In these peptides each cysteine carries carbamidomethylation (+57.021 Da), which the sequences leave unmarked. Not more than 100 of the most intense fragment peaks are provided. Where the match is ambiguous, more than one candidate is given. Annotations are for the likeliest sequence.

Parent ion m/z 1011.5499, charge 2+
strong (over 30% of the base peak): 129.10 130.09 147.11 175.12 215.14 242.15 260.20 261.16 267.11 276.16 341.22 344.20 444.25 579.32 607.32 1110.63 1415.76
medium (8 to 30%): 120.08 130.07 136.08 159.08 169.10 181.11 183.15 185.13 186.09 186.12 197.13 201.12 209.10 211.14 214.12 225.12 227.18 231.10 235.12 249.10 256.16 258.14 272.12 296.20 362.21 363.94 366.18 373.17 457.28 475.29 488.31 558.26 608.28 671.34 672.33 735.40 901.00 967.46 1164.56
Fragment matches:
147.11: y_1 +K
260.20: y_2 +I
488.31: y_4 +DL
1415.76: y_13
242.15: b_2 +IQ
341.22: b_3 +V
607.32: b_5 +EH
1164.56: b_10
129.10: y_1-H2O
130.09: y_1-NH3
225.12: b_2-NH3
579.32: a_5
258.14: internal-TGV
272.12: internal-GVD
366.18: internal-VEH
373.17: internal-TGVD
671.34: internal-PVTEMI
Best candidate: IQVEHPVTEMITGVDLIK - strong
Mods: none
Formula: C90H152N22O28S
Calculated monoisotopic mass: 2021.0867 Da
Precursor error: -0.7 ppm
Explained intensity: 40%
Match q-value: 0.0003
Order taken from the database: I1-Q2, E4-H5, P6-M10, I11-V14, D15-L16

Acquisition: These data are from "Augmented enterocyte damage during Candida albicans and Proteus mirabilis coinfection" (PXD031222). Species listed for the study: Candida albicans and Proteus mirabilis HI4320. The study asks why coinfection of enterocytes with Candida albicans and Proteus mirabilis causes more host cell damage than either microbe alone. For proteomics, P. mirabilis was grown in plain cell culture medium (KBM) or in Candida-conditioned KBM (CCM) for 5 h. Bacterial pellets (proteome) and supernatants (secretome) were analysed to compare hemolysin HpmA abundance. The peptides result from digestion with trypsin. Instrument = Q Exactive HF.